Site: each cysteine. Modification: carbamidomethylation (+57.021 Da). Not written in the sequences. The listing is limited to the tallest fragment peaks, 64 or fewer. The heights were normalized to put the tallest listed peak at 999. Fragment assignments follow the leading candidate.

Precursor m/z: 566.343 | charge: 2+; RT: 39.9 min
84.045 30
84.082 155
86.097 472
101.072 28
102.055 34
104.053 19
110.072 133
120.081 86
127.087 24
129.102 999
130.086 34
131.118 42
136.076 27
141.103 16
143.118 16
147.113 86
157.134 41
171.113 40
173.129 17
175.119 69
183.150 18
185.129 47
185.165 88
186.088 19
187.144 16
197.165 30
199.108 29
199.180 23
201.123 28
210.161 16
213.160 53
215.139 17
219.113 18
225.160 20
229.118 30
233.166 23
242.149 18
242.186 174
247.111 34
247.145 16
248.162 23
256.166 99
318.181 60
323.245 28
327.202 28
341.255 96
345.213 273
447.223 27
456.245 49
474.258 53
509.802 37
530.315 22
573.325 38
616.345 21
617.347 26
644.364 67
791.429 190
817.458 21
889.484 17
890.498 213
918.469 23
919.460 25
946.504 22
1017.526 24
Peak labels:
immonium E-H2O 84.045
immonium K-NH3 84.082
immonium L/I 86.097
immonium E 102.055
immonium F 120.081
y1-H2O 129.102
y1-NH3 130.086
internal AV-CO 143.118
y1 147.113
internal AV 171.113
internal PT 199.108
internal VE-CO 201.123
internal FA 219.113
b2-NH3 225.160
internal VE 229.118
b2 242.186
internal VF 247.145
y2 248.162
internal VFA 318.181
b3-H2O 323.245
y3-H2O 327.202
b3 341.255
y3 345.213
internal FAVE 447.223
y4-H2O 456.245
y4 474.258
y9++ 509.802
y5 573.325
y6 644.364
y7 791.429
y8 890.498
Proposed sequence: LKVFAVEPTK, probability 0.99
Modified residues: none
Monoisotopic mass: 1130.6699 Da
Bond coverage: 9 of 9
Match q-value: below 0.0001
Protein: Cysteine synthase (cysK, Q1DC00)
Position in protein: 195-204
Taxon: Myxococcus xanthus
Measured neutral mass: 1130.671 Da
Order not fixed by the main ion series: none

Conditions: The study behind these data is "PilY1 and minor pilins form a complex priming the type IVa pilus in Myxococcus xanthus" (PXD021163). Source species: Myxococcus xanthus DK 1622. Experimental condition: strain: DK1622 derivative. Enzymatic digestion was performed using trypsin. Source instrument: Q Exactive.